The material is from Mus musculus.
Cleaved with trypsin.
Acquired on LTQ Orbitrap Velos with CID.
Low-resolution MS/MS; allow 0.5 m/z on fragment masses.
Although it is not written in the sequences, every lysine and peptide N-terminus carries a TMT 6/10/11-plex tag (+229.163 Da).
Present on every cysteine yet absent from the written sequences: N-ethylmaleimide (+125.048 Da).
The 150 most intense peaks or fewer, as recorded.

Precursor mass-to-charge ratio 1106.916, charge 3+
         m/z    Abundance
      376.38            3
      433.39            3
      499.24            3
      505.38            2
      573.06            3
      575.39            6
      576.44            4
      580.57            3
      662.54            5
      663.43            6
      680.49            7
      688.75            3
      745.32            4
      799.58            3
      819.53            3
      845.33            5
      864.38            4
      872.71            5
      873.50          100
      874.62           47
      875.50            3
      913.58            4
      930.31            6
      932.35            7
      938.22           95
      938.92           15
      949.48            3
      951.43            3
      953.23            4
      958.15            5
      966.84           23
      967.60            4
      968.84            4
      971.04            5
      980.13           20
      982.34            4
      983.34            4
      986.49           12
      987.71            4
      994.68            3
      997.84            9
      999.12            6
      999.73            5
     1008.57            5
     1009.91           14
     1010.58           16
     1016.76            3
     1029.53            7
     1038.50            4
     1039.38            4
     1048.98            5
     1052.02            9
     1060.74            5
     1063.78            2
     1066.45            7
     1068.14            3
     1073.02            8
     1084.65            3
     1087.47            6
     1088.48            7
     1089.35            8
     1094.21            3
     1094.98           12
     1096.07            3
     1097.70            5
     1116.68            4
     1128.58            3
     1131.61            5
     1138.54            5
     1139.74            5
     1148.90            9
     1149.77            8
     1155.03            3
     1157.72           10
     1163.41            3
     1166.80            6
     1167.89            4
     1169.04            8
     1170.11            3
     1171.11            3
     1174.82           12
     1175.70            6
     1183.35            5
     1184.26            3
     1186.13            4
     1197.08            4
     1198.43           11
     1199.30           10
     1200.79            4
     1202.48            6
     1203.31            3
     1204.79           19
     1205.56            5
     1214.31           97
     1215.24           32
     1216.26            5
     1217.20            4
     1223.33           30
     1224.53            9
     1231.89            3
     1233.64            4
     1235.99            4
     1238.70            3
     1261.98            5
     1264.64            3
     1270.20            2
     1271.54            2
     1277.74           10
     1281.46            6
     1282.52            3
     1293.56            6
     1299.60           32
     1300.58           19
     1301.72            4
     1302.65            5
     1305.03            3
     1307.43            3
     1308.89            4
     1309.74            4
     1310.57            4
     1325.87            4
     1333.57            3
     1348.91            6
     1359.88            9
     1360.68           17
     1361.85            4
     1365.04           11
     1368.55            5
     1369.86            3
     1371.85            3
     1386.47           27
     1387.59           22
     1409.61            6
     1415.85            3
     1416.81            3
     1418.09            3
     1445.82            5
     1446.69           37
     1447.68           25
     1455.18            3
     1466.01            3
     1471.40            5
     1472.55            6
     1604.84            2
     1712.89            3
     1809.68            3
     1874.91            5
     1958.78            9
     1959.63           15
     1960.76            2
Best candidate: FVVEDYDTTSPNDFVGQSTLPLSSLK with an M+1 precursor
Est. probability: 80%
Next best: FVVEDYDTTSPNDFVGQ[Deamidated]STLPLSSLK 5%
The extra dalton could be deamidation or an isotope peak.
Protein: 1-phosphatidylinositol 4,5-bisphosphate phosphodiesterase delta-3 (Plcd3, Q8K2J0); Residues: 730-755
Matched peaks for the leading candidate:
* 663.43 = y4
* 873.50 = y6
* 986.49 = y7
* 1087.47 = y8
* 1174.82 = y9
* 1302.65 = y10
* 1359.88 = y11
* 966.84 = y16++
* 1009.91 = y17++
* 1169.04 = y20++
* 575.39 = b3
* 982.34 = b6
* 1198.43 = b8
* 1299.60 = b9
* 1386.47 = b10
* 1958.78 = b15
* 980.13 = b15++
* 1223.33 = b20++
* 1214.31 = b20-H2O++
* 1052.02 = y18-NH3++ or y18-H2O++
* 1157.72 = b19-H2O++ or y9-NH3
* 874.62 = y6 iso1
* 1175.70 = y9 iso1
* 1199.30 = b8 iso1
* 1300.58 = b9 iso1
* 1387.59 = b10 iso1